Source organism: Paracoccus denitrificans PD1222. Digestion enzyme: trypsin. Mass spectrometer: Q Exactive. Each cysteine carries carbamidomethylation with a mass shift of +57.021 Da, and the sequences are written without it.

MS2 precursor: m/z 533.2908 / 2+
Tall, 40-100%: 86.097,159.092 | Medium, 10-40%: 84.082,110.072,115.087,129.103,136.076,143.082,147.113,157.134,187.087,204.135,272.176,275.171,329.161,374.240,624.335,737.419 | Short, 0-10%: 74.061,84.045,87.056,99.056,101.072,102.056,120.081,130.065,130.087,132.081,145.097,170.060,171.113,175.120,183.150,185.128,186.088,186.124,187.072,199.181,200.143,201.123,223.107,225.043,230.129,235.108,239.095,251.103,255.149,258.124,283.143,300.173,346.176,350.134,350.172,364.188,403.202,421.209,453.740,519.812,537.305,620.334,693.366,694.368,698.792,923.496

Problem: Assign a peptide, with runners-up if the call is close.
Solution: AAWLSYVAGK
Estimated confidence: confident, 99%

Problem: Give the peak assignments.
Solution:
imm W 159.092
imm L/I 86.097
y6 624.335
imm Y 136.076
y7 737.419
y3 275.171
a2 115.087
WL-CO internal 272.176
b3 329.161
y2 204.135
b2 143.082
y1-H2O 129.103
y4 374.240
imm K-NH3 84.082
y1 147.113
y1-NH3 130.087
y8-NH3++ 453.740
SY internal 251.103
y5 537.305
y8 923.496
SYV internal 350.172
AW internal 258.124
y2-H2O 186.124
SY-CO internal 223.107
LSY-H2O internal 346.176
WL internal 300.173
SYVA internal 421.209
LSY internal 364.188
AW-CO internal 230.129
VA internal 171.113
LS internal 201.123